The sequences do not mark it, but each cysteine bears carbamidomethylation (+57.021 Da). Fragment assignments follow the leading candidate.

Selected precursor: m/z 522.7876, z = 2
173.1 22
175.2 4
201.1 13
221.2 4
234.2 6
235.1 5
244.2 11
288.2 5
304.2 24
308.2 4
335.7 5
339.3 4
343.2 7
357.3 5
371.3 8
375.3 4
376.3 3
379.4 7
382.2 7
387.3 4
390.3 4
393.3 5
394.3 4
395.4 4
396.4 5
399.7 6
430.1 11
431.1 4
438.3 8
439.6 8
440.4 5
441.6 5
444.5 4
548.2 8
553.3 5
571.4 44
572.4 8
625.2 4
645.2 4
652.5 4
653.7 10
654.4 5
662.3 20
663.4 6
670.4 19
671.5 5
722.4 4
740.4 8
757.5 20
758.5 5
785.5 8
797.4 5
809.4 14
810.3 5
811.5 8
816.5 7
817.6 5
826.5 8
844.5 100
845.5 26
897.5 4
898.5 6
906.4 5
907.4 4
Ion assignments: y2 234.2, y3 371.3, y5 571.4, y6 670.4, y7 757.5, y8 844.5, b2 201.1, b3 288.2, b4 375.3, b8 811.5, b9 898.5, y5-H2O 553.3, y6-H2O 652.5, y7-NH3 740.4, y8-H2O 826.5, b4-H2O 357.3, a2 173.1, y5 iso1 572.4, y6 iso1 671.5, y7 iso1 758.5, y8 iso1 845.5
Possible identities:
* SISSVSLHSK [99%]
Modified residues: none; Chemical formula: C44H77N13O16; Share of listed intensity explained: 54%; Cleavages seen: 7 of 9; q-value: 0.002; Taxon: Bdellovibrio bacteriovorus; Neutral mass: 1043.561 Da; Residues the ladder does not order: S1-I2, S6-L7

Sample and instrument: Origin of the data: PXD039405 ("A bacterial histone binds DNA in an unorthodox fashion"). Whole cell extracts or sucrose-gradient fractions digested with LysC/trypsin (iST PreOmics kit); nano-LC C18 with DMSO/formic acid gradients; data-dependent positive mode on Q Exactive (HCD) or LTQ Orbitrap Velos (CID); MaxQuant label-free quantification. Experimental condition: organism: Bdellovibrio bacteriovorus; material: cells; extract: sucrose gradient top fraction (soluble cytosolic proteins); method: LTQ Orbitrap Velos, CID, 120 min stepped gradient. Proteolysis: trypsin. Fragmented by CID. Fragment m/z values are accurate only to about 0.5.